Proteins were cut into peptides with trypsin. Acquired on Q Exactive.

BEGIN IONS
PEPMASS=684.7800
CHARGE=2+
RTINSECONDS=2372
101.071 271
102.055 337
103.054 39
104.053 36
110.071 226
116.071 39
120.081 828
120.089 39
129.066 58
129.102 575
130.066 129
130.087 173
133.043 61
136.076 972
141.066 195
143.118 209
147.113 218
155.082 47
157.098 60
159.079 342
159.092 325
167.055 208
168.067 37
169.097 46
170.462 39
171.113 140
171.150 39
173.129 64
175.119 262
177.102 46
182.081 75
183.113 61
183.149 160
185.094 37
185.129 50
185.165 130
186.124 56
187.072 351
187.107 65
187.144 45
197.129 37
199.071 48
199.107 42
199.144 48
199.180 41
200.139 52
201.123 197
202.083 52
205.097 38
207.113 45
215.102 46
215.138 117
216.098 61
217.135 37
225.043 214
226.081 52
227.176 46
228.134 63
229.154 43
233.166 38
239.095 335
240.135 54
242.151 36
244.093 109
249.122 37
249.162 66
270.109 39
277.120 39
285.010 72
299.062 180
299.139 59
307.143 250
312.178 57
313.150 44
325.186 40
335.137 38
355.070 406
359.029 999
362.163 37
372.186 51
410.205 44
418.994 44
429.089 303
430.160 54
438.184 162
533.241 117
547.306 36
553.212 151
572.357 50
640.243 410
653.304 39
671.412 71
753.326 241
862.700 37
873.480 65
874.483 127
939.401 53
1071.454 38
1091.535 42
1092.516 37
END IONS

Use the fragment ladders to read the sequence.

From precursor m/z 684.7800 and charge 2+, the neutral mass comes to 1367.545 Da.

y ladder, starting at 19.018 for water plus a proton, read from the C-terminus:
y1 147.113: +128.095 = K
y2 307.143: +160.030 = C(+57.02)
y3 438.184: +131.041 = M
y4 553.212: +115.028 = D
y5 640.243: +87.031 = S
y6 753.326: +113.083 = L/I
y7 939.401: +186.075 = W
Going from the last y ion to the whole peptide (MH+): 429.15 = an unread stretch

b ions in order from the N-terminus, measured from a proton (1.007):
b 187.072: +186.065 = a gap, perhaps W, or A + D, or E + G
b 430.160: +243.088 = a gap, perhaps D + Q, or E + N, or G + W

What the steps support is <gap 186.065><gap 243.088>WLSDMC[Carbamidomethyl]K; they leave the rest open. Read L as L or I.

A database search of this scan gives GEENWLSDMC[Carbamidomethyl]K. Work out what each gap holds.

186.065 Da is GE, whose residues add up to 186.064.
243.088 Da is EN, whose residues add up to 243.086.
The whole peptide comes to 1367.549 Da, against 1367.545 measured.

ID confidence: 99%
Peak assignments:
- 147.113: y1+
- 307.143: y2+
- 438.184: y3+
- 553.212: y4+
- 640.243: y5+
- 753.326: y6+
- 939.401: y7+
- 187.072: b2+
- 430.160: b4+
- 129.102: y1-H2O+
- 130.087: y1-NH3+
- 159.079: a2+
- 102.055: immonium E
- 104.053: immonium M
- 133.043: immonium C(cam)
- 159.092: immonium W